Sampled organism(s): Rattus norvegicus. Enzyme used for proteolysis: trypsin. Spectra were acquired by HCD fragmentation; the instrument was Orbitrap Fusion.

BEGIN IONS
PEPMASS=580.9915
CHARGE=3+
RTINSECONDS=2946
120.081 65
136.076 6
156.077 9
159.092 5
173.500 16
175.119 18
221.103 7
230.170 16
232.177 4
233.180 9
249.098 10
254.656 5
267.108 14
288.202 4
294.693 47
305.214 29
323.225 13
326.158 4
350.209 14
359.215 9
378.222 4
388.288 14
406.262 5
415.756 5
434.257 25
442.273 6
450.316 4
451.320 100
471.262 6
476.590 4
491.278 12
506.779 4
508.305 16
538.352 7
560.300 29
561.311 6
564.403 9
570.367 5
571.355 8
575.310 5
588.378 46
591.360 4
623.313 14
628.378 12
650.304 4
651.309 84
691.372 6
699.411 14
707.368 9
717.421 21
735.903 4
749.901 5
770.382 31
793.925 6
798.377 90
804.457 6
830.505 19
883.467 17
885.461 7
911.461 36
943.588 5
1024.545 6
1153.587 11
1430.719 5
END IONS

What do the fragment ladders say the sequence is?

Precursor (3+) at m/z 580.9915: neutral mass 1739.953 Da.

y fragments, read from the C-terminus, starting with one water and one proton (19.018):
y1 451.320: +432.302 = K(+304.21)
y2 588.378: +137.058 = H
y3 717.421: +129.043 = E
y4 830.505: +113.084 = L/I
y5 943.588: +113.083 = L/I
Gap between the last y ion and the whole peptide (MH+): 797.37 = residues left unassigned

We read the b series from the N-terminus, starting from a proton (1.007):
b1 434.257: +433.250 = E with the terminal +304.21
b2 491.278: +57.021 = G
b3 651.309: +160.031 = C(+57.02)
b4 798.377: +147.068 = F
b5 911.461: +113.084 = L/I
b6 1024.545: +113.084 = L/I
b7 1153.587: +129.042 = E
Gap between the last b ion and the whole peptide (MH+, less water): 569.36 = perhaps H + K(+304.21) (order unknown)

Result: (+304.21)-EGC(+57.02)FIIEHK(+304.21), 1739.953 Da (calculated). The ladders do not distinguish L from I.

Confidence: 99%
Interpreted peaks: imm. F = 120.081, internal EH-H2O = 249.098, internal EH = 267.108, y2 2+ = 294.693, cleaved tag = 305.214, y3-H2O 2+ = 350.209, y3 2+ = 359.215, a1 = 406.262, y4 2+ = 415.756, b1 = 434.257, y1 = 451.320, b2 = 491.278, y2-H2O = 570.367, y2-NH3 = 571.355, precursor-NH3 3+ = 575.310, y2 = 588.378, a3 = 623.313, b3 = 651.309, y3-H2O = 699.411, y3 = 717.421, a4 = 770.382, b4 = 798.377, y4 = 830.505, a5 = 883.467, b5 = 911.461, y5 = 943.588, b6 = 1024.545, b7 = 1153.587